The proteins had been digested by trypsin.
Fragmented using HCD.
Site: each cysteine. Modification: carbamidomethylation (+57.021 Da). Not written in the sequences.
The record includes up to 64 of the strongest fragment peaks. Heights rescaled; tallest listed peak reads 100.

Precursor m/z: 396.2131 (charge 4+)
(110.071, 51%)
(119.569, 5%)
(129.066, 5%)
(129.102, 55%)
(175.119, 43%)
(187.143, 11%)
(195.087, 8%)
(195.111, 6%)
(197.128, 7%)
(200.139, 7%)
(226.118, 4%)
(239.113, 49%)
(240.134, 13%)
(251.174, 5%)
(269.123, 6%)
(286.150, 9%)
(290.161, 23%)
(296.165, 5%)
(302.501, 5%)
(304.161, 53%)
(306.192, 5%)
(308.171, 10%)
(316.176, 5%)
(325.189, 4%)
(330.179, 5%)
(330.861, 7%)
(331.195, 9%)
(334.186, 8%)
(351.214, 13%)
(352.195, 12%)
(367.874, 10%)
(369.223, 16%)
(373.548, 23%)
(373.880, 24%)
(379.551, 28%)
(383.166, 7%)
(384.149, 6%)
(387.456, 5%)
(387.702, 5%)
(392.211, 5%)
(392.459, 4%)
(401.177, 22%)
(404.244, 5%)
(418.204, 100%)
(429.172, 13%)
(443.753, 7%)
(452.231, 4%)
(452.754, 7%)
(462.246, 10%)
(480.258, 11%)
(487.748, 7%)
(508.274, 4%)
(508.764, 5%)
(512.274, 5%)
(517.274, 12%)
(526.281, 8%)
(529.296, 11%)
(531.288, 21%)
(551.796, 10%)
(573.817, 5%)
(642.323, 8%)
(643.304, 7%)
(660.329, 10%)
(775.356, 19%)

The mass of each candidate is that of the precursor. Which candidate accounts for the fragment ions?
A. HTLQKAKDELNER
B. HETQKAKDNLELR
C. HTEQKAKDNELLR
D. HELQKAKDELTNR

The answer is A, HTLQKAKDELNER.

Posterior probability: 99%
Ion assignments:
ion	m/z
y3	418.204
y2	304.161
immonium H	110.071
b2	239.113
y1	175.119
y3-NH3	401.177
y4	531.288
y6	775.356
b9-H2O²⁺	517.274
b3	352.195
b4	480.258
b8³⁺	308.171
y9²⁺	551.796
y5	660.329
b4-H2O	462.246
y2-H2O	286.150
b6-H2O²⁺	331.195
b3-H2O	334.186
y5-H2O	642.323
b9²⁺	526.281
b8-H2O²⁺	452.754
y8²⁺	487.748
int KA	200.139
y5-NH3	643.304
b7²⁺	404.244
b5-NH3²⁺	296.165
b10-H2O²⁺	573.817
y7²⁺	452.231